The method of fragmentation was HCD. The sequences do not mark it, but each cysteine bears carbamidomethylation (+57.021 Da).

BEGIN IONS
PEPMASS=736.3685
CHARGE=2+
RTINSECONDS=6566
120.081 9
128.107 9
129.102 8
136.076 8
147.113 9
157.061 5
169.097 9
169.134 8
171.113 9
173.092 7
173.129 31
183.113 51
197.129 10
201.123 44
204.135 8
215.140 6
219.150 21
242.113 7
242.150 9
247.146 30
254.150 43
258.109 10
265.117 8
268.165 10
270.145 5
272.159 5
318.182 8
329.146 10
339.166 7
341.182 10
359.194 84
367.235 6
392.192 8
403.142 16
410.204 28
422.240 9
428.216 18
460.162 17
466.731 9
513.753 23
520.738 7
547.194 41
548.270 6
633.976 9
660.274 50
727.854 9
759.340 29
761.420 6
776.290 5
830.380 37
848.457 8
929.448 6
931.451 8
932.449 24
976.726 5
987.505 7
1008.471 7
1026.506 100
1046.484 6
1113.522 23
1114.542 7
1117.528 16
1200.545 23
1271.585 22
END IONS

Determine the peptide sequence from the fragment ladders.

The neutral mass is 1470.722 Da for the 2+ precursor at m/z 736.3685.

With water plus a proton (19.018) as the starting point, the y ladder from the C-terminus reads:
y? 403.142: +384.124 = an unresolved gap
y? 460.162: +57.020 = G
y? 547.194: +87.032 = S
y? 660.274: +113.080 = L/I
y? 759.340: +99.066 = V
y? 830.380: +71.040 = A
y? 929.448: +99.068 = V
y? 1026.506: +97.058 = P
y? 1113.522: +87.016 = S
y? 1200.545: +87.023 = S
y? 1271.585: +71.040 = A
From the last y ion to the intact peptide (MH+): 200.14 = an unresolved gap

b series, read from the N-terminus, beginning at a proton (1.007):
b2 201.123: +200.116 = perhaps L/I + S, or T + V (order unknown)
b3 272.159: +71.036 = A
b4 359.194: +87.035 = S

Partial sequence: <gap 200.116>ASSPVAVLSG<gap 384.124>. Leu and Ile weigh the same, so both are written L.

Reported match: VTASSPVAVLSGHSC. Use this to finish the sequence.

200.116 Da is VT, whose residues add up to 200.116.
384.124 Da is HSC[+57.0215], whose residues add up to 384.122.
Total: 1470.714 Da calculated, 1470.722 Da from the precursor.

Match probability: 99%
Labelled peaks:
ion	m/z
y(3)	403.142
y(4)	460.162
y(5)	547.194
y(6)	660.274
y(7)	759.340
y(8)	830.380
y(9)	929.448
y(10)	1026.506
y(10)++	513.753
y(11)	1113.522
y(12)	1200.545
y(13)	1271.585
b(2)	201.123
b(3)	272.159
b(4)	359.194
y(11)-H2O++	548.270
b(2)-H2O	183.113
b(3)-H2O	254.150
b(4)-H2O	341.182
b(5)-H2O	428.216
a(2)	173.129
p-NH3++	727.854
internal PV-CO	169.134
internal VA	171.113
internal TA	173.092
internal PV	197.129
internal PVA	268.165
internal PVAV	367.235